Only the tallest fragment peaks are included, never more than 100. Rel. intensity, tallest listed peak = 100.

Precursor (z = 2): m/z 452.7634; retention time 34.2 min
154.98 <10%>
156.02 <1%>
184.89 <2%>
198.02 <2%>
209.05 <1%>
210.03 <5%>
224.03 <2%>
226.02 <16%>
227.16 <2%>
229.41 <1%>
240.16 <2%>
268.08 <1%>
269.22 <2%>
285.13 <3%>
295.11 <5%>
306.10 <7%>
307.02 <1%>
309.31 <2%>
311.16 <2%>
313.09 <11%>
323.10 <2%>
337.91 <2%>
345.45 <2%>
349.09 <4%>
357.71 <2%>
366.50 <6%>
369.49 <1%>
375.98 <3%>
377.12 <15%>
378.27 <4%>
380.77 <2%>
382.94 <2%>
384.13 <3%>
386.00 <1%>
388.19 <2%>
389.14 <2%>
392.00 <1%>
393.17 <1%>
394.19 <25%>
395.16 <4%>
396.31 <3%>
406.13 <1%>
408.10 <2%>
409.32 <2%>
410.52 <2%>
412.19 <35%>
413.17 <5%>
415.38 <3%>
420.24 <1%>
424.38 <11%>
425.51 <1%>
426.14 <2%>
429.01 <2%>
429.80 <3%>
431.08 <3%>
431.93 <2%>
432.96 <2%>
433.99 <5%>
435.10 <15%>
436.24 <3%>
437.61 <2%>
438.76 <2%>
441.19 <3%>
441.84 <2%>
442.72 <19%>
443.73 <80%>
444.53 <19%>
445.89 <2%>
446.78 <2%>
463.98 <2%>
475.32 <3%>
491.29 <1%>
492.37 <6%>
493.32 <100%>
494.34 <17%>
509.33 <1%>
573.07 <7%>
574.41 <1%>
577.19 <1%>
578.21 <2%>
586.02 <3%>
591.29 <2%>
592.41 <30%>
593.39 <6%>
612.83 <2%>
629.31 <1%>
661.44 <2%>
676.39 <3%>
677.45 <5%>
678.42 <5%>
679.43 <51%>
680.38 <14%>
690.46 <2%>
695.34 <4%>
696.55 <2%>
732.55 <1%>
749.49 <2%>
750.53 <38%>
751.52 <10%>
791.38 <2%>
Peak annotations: y5 at 493.32; y6 at 592.41; y7 at 679.43; y8 at 750.53; y9 2+ at 424.38; b2 at 154.98; b3 at 226.02; b4 at 313.09; b5 at 412.19; b8 at 695.34; y5-H2O at 475.32; y7-H2O at 661.44; b4-H2O at 295.11; b5-H2O at 394.19; b8-H2O at 677.45; a4 at 285.13; parent-H2O 2+ at 443.73; b5-H2O iso1 at 395.16; b5 iso1 at 413.17; y5 iso1 at 494.34; y6 iso1 at 593.39; y7 iso1 at 680.38; y8 iso1 at 751.52
Potential peptides:
- GPASVPSVGK(+6) (very high, 99%)
Elemental formula: C33[13C]6H67N11O13
Monoisotopic mass: 903.5121 Da
Precursor error: +0.2 ppm
Bond coverage: 6 of 9
Organism: Homo sapiens
Observed mass: 903.512 Da
Residues whose order the peaks leave open: P6-V8, G9-K10

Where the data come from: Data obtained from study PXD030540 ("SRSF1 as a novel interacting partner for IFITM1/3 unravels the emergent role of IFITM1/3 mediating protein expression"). The sample was prepared from Homo sapiens. Sample conditions: strain: SiHa; material: cell lysate streptavidin pull-down eluate; time: 24 h after transfection; extract: streptavidin affinity purification; silac mix: SBP-IFITM1 pull-down vs SBP-empty vector pull-down. Proteolysis: trypsin. Precursors were fragmented using CID; instrument: LTQ Orbitrap Elite. Expect fragment mass errors of up to 0.5 m/z.